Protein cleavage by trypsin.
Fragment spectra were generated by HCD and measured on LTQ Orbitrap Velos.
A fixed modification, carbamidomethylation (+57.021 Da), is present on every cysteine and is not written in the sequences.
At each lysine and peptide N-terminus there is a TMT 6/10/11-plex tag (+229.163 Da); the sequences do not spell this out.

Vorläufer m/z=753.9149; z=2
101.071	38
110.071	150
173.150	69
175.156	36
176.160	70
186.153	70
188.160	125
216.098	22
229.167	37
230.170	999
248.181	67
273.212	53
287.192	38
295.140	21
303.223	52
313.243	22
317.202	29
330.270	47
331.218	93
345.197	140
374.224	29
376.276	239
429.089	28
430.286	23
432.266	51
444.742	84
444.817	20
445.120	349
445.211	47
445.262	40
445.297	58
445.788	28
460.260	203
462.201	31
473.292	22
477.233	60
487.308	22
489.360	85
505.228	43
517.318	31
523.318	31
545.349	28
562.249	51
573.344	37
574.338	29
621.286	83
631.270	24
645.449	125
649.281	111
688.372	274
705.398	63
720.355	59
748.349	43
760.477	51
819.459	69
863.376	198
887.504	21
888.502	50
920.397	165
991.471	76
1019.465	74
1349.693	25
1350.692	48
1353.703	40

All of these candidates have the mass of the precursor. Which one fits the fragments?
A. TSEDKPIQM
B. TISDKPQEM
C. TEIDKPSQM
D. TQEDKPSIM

Choice C, TEIDKPSQM. b and y ion matches: 1 for A, 1 for B, 7 for C and 2 for D.

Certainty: firm
Interpreted peaks: 462.201: y(4), 819.459: y(5), 331.218: b(1), 460.260: b(2), 573.344: b(3), 688.372: b(4), 523.318: b(5)(2+), 303.223: a(1), 432.266: a(2), 545.349: a(3), 101.071: imm. Q, 230.170: intact tag